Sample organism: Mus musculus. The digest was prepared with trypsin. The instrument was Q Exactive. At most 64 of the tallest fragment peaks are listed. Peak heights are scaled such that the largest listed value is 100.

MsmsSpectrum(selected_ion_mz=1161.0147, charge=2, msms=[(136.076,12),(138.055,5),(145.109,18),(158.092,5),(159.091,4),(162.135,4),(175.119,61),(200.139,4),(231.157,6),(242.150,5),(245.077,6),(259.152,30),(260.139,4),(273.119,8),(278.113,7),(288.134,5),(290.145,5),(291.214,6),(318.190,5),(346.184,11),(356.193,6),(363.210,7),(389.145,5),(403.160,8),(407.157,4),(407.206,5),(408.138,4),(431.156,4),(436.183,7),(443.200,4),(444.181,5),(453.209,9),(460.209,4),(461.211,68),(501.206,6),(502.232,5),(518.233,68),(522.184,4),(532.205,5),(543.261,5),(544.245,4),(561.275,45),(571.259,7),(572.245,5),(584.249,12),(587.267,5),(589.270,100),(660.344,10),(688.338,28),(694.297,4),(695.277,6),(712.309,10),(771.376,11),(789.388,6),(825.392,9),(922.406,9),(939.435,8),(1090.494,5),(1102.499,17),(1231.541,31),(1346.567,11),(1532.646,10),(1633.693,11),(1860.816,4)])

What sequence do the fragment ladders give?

The precursor is at m/z 1161.0147, its charge is 2+, and its neutral mass is 2320.015 Da.

We read the y series from the C-terminus, starting from water plus a proton (19.018):
y1 175.119: +156.101 = R
y2 290.145: +115.026 = D
y3 453.209: +163.064 = Y
y4 584.249: +131.040 = M
y5 712.309: +128.060 = Q
y6 825.392: +113.083 = L/I
y7 939.435: +114.043 = N
y8 1102.499: +163.064 = Y
y9 1231.541: +129.042 = E
y10 1346.567: +115.026 = D
y11 1532.646: +186.079 = W
y12 1633.693: +101.047 = T
y(n) 1860.816: +227.123 = possibly A + R, or L/I + N, or Q + V
Going from the last y ion to the whole peptide (MH+): 460.21 = residues not identified by this step

b ions, from the N-terminus, starting at a proton (1.007):
b1 259.152: +258.145 = N with the terminal +144.10
b2 346.184: +87.032 = S
b3 461.211: +115.027 = D
b4 518.233: +57.022 = G
b5 589.270: +71.037 = A
b6 688.338: +99.068 = V
b7 789.388: +101.050 = T
b9 1090.494: +301.106 = possibly D + W

Matched to [iTRAQ4plex]-NSDGAVTWDEYNIQMYDR, 2320.019 Da calc. The masses do not tell L from I, so that choice is not read from the ladders.

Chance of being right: 0.99
Fragment annotation: 589.270 [b5], 518.233 [b4], 461.211 [b3], 175.119 [y1], 561.275 [a5], 1231.541 [y9], 259.152 [b1], 688.338 [b6], 145.109 [whole tag], 1102.499 [y8], 136.076 [imm. Y], 584.249 [y4], 1633.693 [y12], 346.184 [b2], 771.376 [b7-H2O], 1346.567 [y10], 712.309 [y5], 660.344 [a6], 1532.646 [y11], 922.406 [y7-NH3], 825.392 [y6], 453.209 [y3], 939.435 [y7], 403.160 [int. TWD], 273.119 [y2-NH3], 278.113 [int. YN], 571.259 [b5-H2O], 436.183 [y3-NH3], 231.157 [a1], 501.206 [b4-NH3], 356.193 [int. NIQ], 789.388 [b7], 695.277 [y5-NH3], 245.077 [int. DE], 158.092 [y1-NH3], 572.245 [b5-NH3], 318.190 [a2], 389.145 [int. EYN-H2O], 532.205 [int. TWDE], 288.134 [int. TW], 290.145 [y2], 242.150 [int. IQ], 444.181 [b3-NH3], 502.232 [int. VTWD], 1090.494 [b9], 407.157 [int. EYN], 522.184 [int. DEYN], 443.200 [b3-H2O], 431.156 [int. WDE], 408.138 [int. DEY], 260.139 [int. TW-CO], 694.297 [y5-H2O], 1860.816 [y15], 159.091 [imm. W]